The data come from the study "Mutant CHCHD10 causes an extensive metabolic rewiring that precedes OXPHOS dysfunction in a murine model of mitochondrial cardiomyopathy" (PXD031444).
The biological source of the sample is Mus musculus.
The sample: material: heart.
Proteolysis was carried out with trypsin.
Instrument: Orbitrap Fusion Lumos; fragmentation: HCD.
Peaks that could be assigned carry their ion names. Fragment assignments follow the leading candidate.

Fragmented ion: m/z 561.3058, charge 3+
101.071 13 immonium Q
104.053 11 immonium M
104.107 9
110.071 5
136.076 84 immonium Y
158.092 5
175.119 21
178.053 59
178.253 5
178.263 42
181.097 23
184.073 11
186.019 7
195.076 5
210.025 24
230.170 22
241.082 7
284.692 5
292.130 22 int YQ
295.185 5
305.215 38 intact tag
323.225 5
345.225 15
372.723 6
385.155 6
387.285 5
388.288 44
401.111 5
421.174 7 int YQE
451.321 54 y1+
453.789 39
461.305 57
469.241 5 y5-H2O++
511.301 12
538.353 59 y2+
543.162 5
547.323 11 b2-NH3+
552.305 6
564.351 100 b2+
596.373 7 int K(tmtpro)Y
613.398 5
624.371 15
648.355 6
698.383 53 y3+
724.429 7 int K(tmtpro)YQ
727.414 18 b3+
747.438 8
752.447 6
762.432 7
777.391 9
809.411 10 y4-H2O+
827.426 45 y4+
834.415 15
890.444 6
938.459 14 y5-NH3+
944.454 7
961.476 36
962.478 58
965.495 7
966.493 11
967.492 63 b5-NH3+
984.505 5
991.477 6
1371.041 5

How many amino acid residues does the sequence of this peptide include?
8 residues long.

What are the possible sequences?
1. MK(tmtpro)YQEC(cam)SK(tmtpro): highly likely